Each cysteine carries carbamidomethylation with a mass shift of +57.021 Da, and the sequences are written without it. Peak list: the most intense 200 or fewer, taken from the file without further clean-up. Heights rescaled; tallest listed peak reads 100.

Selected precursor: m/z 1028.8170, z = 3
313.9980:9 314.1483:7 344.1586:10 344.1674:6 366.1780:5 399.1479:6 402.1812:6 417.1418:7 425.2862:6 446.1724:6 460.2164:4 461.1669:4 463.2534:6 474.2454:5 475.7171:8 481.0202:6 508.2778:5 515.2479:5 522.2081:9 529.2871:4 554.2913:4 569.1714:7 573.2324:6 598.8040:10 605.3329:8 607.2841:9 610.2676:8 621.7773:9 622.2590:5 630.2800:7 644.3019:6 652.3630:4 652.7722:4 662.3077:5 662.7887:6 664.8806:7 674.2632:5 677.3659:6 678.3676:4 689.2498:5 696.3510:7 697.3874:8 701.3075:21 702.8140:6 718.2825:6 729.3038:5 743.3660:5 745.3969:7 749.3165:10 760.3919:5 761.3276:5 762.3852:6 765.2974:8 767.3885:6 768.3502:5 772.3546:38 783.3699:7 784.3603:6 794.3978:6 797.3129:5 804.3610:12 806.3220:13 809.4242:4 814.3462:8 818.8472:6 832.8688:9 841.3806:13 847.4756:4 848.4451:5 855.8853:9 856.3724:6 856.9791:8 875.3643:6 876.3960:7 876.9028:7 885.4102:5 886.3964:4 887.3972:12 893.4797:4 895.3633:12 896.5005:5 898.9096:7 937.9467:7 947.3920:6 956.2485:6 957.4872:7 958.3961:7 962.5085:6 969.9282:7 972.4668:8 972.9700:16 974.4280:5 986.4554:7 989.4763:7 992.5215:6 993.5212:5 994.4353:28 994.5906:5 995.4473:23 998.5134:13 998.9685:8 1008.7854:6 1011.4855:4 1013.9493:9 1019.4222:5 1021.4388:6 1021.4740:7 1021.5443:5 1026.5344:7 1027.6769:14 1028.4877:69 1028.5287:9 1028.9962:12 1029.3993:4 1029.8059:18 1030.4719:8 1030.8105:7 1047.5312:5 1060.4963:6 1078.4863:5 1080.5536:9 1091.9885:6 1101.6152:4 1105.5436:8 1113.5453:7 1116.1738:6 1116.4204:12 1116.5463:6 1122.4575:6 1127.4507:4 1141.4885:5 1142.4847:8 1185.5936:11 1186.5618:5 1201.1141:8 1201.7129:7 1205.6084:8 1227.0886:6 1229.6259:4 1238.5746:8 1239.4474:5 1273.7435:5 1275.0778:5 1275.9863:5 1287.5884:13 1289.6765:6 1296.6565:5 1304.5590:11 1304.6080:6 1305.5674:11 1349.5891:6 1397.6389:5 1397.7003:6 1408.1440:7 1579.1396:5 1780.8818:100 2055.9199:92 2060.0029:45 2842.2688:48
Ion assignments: 701.3075 y5; 772.3546 y6 +A; 998.5134 y8 +LI; 1113.5453 y9 +D; 1397.7003 y12 +GLN; 1780.8818 y17; 972.4668 y18 2+ +Y; 895.3633 b8; 994.4353 b9 +V; 1141.4885 b10 +F; 1304.5590 b11 +Y; 417.1418 b4-NH3; 972.9700 y18 2+ isotope; 995.4473 b9 isotope; 1305.5674 b11 isotope
Rank 1: QSAM[Oxidation]SIM[Oxidation]NVFYPAGASGLNDLIADEYFK
Probability: 90%
Modifications: oxidation on M4 and oxidation on M7
Chemical formula: C137H206N32O45S2
Calculated monoisotopic mass: 3083.4256 Da
Intensity explained: 20%
Order not shown by the fragments: Q1-N8, P12-S16, G17-N19, D24-K28

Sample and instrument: Cleaved with trypsin. MS/MS acquired on timsTOF Pro.